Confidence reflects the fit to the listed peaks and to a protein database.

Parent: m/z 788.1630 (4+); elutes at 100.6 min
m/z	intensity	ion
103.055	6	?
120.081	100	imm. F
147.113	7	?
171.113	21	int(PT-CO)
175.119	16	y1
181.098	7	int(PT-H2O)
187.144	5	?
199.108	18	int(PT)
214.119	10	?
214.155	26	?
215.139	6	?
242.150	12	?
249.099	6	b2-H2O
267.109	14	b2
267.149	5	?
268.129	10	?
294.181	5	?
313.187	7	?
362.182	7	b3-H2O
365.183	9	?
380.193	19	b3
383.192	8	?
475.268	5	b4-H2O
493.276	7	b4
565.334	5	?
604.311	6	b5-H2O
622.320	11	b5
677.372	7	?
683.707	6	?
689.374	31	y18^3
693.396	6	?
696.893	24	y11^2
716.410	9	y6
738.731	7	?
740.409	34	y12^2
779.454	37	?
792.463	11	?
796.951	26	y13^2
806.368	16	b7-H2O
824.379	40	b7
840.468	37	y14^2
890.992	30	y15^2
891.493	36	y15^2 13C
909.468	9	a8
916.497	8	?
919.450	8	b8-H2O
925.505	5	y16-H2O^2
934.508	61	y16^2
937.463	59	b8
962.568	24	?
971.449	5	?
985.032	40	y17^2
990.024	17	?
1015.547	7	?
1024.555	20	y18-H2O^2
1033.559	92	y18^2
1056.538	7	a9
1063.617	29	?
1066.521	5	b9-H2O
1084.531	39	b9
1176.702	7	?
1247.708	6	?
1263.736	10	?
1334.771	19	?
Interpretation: EHLLESDLFPTSTSLSPFYLRPPSFLR
Confidence: confident
Modifications: none | Elemental formula: C147H221N35O42 | Precursor error: -0.1 ppm | Backbone bonds with an ion: 16 of 26 | Species: Homo sapiens | Observed mass: 3148.623 Da
Likely interfering peptide: QIASLTGLVQSALFK (2+, m/z 788.46): 147.113 y1; 242.150 b2; 294.181 y2; 313.187 b3; 565.334 y5; 693.396 y6; 792.463 y7; 962.568 y9; 1063.617 y10; 1176.702 y11; 1263.736 y12; 1334.771 y13

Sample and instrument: The sample derives from Homo sapiens. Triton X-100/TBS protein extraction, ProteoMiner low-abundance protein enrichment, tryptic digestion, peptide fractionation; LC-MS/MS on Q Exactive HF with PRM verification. Recorded for this sample: material: kidney tissue; method: LC-MS/MS, Q Exactive HF. Precursor fragmentation: HCD.